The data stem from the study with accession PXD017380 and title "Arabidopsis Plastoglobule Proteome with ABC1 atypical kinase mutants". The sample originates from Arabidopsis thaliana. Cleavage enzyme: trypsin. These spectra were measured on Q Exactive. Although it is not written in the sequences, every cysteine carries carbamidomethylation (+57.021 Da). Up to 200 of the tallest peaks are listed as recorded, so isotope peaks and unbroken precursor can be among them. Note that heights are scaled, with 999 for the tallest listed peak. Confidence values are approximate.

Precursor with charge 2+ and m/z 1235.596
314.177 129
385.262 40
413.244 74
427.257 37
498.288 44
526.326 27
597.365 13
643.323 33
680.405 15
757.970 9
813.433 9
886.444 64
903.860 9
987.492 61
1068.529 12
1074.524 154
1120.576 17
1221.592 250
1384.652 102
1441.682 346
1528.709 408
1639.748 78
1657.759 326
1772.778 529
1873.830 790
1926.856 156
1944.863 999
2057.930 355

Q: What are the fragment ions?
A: 643.323 is y5 | 886.444 is y8 | 987.492 is y9 | 1074.524 is y10 | 1221.592 is y11 | 1384.652 is y12 | 1441.682 is y13 | 1528.709 is y14 | 1657.759 is y15 | 1772.778 is y16 | 1873.830 is y17 | 1944.863 is y18 | 2057.930 is y19 | 413.244 is b4 | 526.326 is b5 | 597.365 is b6 | 813.433 is b8 | 1639.748 is y15-H2O | 1926.856 is y18-H2O | 680.405 is b7-H2O | 1068.529 is b11-H2O | 427.257 is VDVL internal

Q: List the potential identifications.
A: VVDVLATDESGYFSTGVSFYGTR (confidence 0.99)